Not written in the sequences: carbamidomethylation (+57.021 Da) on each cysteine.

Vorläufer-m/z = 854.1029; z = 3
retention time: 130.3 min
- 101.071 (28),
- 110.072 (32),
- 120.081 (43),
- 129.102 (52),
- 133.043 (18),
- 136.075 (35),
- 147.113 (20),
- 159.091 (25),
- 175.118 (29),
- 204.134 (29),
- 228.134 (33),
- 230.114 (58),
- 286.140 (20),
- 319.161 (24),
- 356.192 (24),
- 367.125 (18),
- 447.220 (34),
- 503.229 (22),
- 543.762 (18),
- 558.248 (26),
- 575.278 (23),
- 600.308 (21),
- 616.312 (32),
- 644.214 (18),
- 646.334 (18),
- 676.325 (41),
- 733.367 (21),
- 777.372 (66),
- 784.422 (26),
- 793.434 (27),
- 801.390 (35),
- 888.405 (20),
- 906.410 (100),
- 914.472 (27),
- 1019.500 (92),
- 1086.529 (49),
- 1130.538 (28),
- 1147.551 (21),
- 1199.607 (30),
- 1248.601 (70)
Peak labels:
906.41 → y_8
1019.50 → y_9
1248.60 → y_11
777.37 → y_7
230.11 → int TQ
129.10 → y_1-H2O
1086.53 → b_10
676.33 → y_6
801.39 → b_7
447.22 → y_4
228.13 → b_2
616.31 → b_5
1199.61 → b_11
204.13 → y_2
101.07 → Imm-Q
1130.54 → y_10-NH3
914.47 → b_8
558.25 → y_5-NH3
319.16 → y_3
356.19 → b_3
575.28 → y_5
503.23 → b_4
1147.55 → y_10
286.14 → int IDG
147.11 → y_1
888.41 → y_8-H2O
What it could be: {"VQQM[Oxidation]IGQIDGLITQLETTQQDGK": 0.99}
Modified residues: oxidation on M4
Chemical formula: C107H182N30O40S
Monoisotopic mass: 2559.2850 Da
Mass error: +0.7 ppm
Share of listed intensity explained: 74%
Bond coverage: 19 of 22
From protein: Mitochondrial proton/calcium exchanger protein (Letm1, Q9Z2I0)
Measured neutral mass: 2559.287 Da

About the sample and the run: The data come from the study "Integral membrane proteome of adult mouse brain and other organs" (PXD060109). The biological material was derived from Mus musculus. Conditions of this sample: genotype: wild type; material: kidney; extract: integral membrane fraction (carbonate-extracted); time: adult. Proteins were subjected to digestion with trypsin.